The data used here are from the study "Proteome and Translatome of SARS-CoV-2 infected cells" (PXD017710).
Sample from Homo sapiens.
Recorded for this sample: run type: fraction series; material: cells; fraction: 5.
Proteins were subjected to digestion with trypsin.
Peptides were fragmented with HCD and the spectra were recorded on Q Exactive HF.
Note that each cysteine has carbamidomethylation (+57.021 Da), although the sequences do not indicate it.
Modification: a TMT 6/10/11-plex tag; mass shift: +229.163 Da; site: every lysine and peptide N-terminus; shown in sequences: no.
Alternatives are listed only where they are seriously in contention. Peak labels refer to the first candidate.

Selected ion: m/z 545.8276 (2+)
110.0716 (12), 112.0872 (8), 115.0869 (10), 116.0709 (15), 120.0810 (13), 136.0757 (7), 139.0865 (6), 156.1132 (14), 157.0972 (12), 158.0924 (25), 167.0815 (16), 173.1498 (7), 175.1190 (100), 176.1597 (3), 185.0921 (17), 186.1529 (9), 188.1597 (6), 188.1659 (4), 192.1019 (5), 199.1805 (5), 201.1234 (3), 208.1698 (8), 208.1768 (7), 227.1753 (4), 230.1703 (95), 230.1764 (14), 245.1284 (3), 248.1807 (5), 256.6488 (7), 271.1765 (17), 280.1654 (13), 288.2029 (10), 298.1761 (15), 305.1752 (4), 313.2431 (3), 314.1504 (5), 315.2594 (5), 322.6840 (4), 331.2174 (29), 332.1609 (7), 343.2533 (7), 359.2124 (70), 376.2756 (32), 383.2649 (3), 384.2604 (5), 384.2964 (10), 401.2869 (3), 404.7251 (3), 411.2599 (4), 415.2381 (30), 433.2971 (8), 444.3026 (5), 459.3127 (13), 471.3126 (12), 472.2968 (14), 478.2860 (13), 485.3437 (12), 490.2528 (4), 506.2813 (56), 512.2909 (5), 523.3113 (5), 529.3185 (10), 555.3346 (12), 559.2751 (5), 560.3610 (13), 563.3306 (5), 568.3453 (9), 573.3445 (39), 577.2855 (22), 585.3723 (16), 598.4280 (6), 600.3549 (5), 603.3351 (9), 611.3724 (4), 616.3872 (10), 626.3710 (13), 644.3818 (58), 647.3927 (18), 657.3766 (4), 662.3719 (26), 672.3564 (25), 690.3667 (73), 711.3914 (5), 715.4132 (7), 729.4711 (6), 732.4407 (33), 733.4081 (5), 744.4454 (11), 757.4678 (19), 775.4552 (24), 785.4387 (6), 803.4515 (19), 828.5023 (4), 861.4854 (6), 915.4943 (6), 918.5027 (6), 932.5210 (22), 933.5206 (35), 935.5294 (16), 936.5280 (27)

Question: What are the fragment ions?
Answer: y1 +R (175.1190), y2 +L (288.2029), y3 +I (401.2869), y5 +PS (585.3723), y6 +F (732.4407), b1 +E (359.2124), b2 +F (506.2813), b3 +P (603.3351), b4 +S (690.3667), b5 +I (803.4515), y1-NH3 (158.0924), y2-NH3 (271.1765), y3-NH3 (384.2604), y5-NH3 (568.3453), y6-NH3 (715.4132), b4-H2O (672.3564), b5-H2O (785.4387), a1 (331.2174), a2 (478.2860), a4 (662.3719), a5 (775.4552), PSI-H2O internal (280.1654), PSI internal (298.1761), FPS-H2O internal (314.1504), FPS internal (332.1609), PSIL internal (411.2599), immonium R-NH3 (112.0872), immonium F (120.0810), cleaved tag (230.1703)

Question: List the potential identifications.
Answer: {"EFPSILR": 0.99}
Another precursor seems to contribute: EITALAPSTM(ox)K, 3+, precursor 545.99. Ions: y1 (376.2756), b2 (472.2968), y2 (523.3113), b3 (573.3445), b4 (644.3818), y4 (711.3914), b5 (757.4678), b6 (828.5023)